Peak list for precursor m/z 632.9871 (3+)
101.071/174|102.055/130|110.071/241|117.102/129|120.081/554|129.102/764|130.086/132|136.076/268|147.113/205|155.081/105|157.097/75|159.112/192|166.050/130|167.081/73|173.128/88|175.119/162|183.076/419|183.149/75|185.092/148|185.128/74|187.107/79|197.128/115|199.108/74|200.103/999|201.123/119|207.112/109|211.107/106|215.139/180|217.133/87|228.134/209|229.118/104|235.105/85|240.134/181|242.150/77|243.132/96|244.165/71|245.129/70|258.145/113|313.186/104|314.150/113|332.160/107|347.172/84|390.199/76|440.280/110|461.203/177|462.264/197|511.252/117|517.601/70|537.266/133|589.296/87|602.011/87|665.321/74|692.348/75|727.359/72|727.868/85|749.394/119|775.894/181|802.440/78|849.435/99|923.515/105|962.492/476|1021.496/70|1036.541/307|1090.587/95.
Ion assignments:
| m/z | ion |
|---|---|
| 147.113 | y1 |
| 390.199 | y3 |
| 537.266 | y4 |
| 665.321 | y5 |
| 962.492 | y8 |
| 1090.587 | y9 |
| 775.894 | y13^2 |
| 517.601 | y13^3 |
| 849.435 | y14^2 |
| 200.103 | b2 |
| 347.172 | b3 |
| 129.102 | y1-H2O |
| 130.086 | y1-NH3 |
| 258.145 | y2-H2O |
| 183.076 | b2-NH3 |
| 314.150 | int. FPS-H2O |
| 332.160 | int. FPS |
| 461.203 | int. PSFE |
| 589.296 | int. PSFEK |
| 101.071 | Imm-Q |
| 102.055 | Imm-E |
| 120.081 | Imm-F |
Proposed peptides:
  AQFPSFEKPTVQFNEK	99%
Share of listed intensity explained: 51%
Bonds covered: 8 of 15
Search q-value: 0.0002
From protein: Eukaryotic translation initiation factor 3 subunit D-1 (eIF3d1, Q9VCK0)
Location: 9-24
Taxon: Drosophila melanogaster
Observed mass: 1895.939 Da

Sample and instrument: Sample origin: Drosophila melanogaster. Enzymatic digestion was performed using trypsin. Mass spectrometer: Q Exactive. Fragmentation method: HCD.